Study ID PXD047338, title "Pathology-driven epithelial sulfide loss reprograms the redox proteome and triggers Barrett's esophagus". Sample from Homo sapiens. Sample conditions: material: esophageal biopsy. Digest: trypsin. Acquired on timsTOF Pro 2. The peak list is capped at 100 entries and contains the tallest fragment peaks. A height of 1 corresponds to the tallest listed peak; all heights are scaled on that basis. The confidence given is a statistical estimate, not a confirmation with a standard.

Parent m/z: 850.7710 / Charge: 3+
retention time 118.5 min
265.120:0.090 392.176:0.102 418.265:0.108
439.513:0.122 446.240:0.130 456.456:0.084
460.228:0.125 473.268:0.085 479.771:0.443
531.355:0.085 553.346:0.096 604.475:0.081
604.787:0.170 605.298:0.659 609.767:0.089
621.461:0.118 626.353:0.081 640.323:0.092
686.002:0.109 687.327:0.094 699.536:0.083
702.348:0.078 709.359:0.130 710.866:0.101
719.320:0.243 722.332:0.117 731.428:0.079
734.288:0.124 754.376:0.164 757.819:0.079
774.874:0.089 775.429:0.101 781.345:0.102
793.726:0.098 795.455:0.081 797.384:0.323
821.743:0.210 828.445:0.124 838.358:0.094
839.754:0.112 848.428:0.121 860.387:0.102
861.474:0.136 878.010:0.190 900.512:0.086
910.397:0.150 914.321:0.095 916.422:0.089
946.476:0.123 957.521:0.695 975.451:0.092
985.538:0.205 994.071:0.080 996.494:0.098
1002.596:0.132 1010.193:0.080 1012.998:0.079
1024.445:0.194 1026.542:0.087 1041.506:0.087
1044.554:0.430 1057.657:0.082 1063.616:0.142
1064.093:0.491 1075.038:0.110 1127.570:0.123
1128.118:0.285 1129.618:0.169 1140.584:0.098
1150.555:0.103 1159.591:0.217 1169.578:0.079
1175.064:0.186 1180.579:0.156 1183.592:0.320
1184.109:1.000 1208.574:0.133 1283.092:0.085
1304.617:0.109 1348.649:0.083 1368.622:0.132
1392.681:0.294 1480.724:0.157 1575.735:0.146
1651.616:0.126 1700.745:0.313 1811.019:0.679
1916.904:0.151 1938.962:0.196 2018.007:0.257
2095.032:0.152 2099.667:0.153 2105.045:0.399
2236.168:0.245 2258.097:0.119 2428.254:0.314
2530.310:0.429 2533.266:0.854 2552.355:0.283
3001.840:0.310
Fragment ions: {"y(9)+": 957.521, "y(10)+": 1044.554, "y(19)+": 2105.045, "b(14)++": 797.384, "y(21)++": 1183.592, "b(12)+": 1392.681, "y(18)+": 2018.007, "y(21)-NH3++": 1175.064, "b(10)++": 604.787, "a(10)+": 1180.579, "b(14)-H2O+": 1575.735, "b(10)+": 1208.574, "b(4)+": 446.240, "b(11)-NH3+": 1304.617, "y(4)+": 418.265, "y(11)-H2O+": 1140.584, "y(10)-H2O+": 1026.542, "y(5)+": 531.355, "y(7)+": 731.428}
Best candidate: ALNFSVFHYEIANSPEEAISLAK
Posterior probability: 90%
Modifications: none
Chemical formula: C117H176N28O36
Precursor mass error: +4.3 ppm
Cleavages seen: 10 of 22
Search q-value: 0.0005
Protein match: 14-3-3 protein sigma (SFN, P31947)
Residues: 173-195
Taxon: Homo sapiens
Measured neutral mass: 2549.291 Da
Peptide ends: one end was not made by the enzyme
Order taken from the database: A1-L2, N3-F4, V6-E10, I11-A12, P15-E16, E17-A18, S20-K23